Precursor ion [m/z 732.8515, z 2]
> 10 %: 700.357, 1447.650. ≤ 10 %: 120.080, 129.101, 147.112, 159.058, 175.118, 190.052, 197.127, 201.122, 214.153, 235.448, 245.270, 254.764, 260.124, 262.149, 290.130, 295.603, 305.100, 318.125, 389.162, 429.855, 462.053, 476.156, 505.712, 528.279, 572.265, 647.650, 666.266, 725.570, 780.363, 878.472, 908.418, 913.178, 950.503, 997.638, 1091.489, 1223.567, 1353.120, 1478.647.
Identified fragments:
147.112 → y1
700.357 → y7
318.125 → b2
389.162 → b3
666.266 → b5
129.101 → y1-18
290.130 → a2
197.127 → int VP
Plausible peptides:
#1 MWANYVPPASNSK: high, 90%
Molecular formula: C66H97N17O19S | Calculated mass: 1463.6867 Da | Precursor error: +1.2 ppm | Measured neutral mass: 1463.688 Da | Order not shown by the fragments: M1-W2, N4-Y5, P7-S12

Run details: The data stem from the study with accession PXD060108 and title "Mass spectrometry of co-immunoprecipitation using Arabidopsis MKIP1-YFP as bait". Sample species: Arabidopsis thaliana. Recorded for this sample: strain: Col-0; extract: anti-YFP co-immunoprecipitate. Cleavage enzyme: trypsin. Acquisition was done on Q Exactive. Peaks come from MaxQuant's processed lists, in which most multiply charged fragments are given as 1+.